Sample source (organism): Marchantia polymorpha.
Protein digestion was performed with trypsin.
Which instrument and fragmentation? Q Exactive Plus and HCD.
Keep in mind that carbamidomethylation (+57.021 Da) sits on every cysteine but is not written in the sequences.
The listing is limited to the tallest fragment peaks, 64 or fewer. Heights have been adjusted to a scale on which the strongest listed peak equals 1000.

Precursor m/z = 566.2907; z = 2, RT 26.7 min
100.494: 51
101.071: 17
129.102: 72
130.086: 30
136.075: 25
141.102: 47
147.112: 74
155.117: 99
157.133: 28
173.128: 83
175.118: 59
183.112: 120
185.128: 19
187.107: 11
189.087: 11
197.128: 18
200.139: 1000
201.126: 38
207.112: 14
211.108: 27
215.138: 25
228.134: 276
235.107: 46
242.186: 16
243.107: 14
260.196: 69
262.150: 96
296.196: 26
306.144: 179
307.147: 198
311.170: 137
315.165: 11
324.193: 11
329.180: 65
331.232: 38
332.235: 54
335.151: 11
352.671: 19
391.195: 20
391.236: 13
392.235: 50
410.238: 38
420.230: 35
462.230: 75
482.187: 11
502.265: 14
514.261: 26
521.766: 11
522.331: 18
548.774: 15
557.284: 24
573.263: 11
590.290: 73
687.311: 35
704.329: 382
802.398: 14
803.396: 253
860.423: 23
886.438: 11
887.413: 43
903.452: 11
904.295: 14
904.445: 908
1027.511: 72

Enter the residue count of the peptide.
A total of 10 residues.

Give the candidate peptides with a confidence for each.
NITVNQAQ[Deamidated]SR (secure)

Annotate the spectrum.
y1 (175.118), y2 (262.150), y3 (391.195), y4 (462.230), y5 (590.290), y6 (704.329), y6^2 (352.671), y7 (803.396), y8 (904.445), b2 (228.134), b3 (329.180), y5-17 (573.263), y6-17 (687.311), y8-18 (886.438), y8-17 (887.413), b2-17 (211.108), b3-18 (311.170), b4-18 (410.238), a2 (200.139), p-18^2 (557.284), int. IT-18 (197.128), int. IT (215.138), int. NQ (243.107), int. TVN (315.165), imm. Q (101.071)